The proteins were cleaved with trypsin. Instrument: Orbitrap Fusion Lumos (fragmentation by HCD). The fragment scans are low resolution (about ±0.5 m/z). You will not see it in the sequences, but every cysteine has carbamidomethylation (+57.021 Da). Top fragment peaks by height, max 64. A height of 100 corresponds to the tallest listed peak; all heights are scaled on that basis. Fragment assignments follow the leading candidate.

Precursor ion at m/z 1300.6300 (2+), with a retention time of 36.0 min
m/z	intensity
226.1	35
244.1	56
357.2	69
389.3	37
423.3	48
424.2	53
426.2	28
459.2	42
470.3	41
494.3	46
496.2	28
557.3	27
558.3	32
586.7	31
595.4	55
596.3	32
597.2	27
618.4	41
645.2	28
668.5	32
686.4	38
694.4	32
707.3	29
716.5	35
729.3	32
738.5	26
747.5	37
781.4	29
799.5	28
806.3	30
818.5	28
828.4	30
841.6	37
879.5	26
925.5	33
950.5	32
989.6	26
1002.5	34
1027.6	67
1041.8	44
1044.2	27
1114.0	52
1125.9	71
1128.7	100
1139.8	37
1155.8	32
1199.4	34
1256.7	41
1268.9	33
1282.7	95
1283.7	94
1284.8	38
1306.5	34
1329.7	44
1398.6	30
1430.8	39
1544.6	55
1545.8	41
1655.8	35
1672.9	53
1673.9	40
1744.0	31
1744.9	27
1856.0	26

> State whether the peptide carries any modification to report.
No modification to report.

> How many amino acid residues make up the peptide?
Peptide length = 25 residues.

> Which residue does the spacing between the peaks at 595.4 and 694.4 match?
A gap of 99.0 fits valine (V), residue mass 99.1.

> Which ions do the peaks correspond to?
423.3 -> y3; 494.3 -> y4; 595.4 -> y5; 694.4 -> y6; 841.6 -> y7; 1027.6 -> y9; 1128.7 -> y10; 1329.7 -> y12; 1430.8 -> y13; 1544.6 -> y14; 1672.9 -> y15; 1744.0 -> y16; 244.1 -> b3; 357.2 -> b4; 470.3 -> b5; 557.3 -> b6; 729.3 -> b8; 226.1 -> b3-H2O; 707.3 -> y13-H2O++ or y13-NH3++; 1673.9 -> y15 13C; 1744.9 -> y16 13C

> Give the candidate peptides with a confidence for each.
GSVIISGDQAQNTSNTGEFVTAFEK
Probability correct: 99%

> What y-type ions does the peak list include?
y3, y4, y5, y6, y7, y9, y10, y12, y13, y14, y15 and y16.